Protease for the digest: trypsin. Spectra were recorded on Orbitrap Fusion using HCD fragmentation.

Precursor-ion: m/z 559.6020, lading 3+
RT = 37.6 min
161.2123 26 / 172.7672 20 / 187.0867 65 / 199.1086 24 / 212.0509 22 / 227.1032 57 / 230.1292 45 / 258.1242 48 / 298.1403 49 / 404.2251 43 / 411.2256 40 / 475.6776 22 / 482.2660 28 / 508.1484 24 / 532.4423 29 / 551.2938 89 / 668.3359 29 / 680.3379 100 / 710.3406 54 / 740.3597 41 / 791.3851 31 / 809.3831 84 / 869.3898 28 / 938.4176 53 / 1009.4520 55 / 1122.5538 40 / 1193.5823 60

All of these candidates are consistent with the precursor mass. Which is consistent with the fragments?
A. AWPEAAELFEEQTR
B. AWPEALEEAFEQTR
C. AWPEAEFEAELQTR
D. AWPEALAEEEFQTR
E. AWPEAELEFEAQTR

The answer is D. Matched b and y ions by option: 6 for A, 8 for B, 5 for C, 11 for D and 5 for E.

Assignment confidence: very strong
Fragment assignments: 199.11 = int PE-CO, 227.10 = int PE, 230.13 = a2, 258.12 = b2, 298.14 = int PEA, 404.23 = y3, 411.23 = int PEAL, 551.29 = y4, 668.34 = b6, 680.34 = y5, 710.34 = y12 2+, 809.38 = y6, 938.42 = y7, 1009.45 = y8, 1122.55 = y9, 1193.58 = y10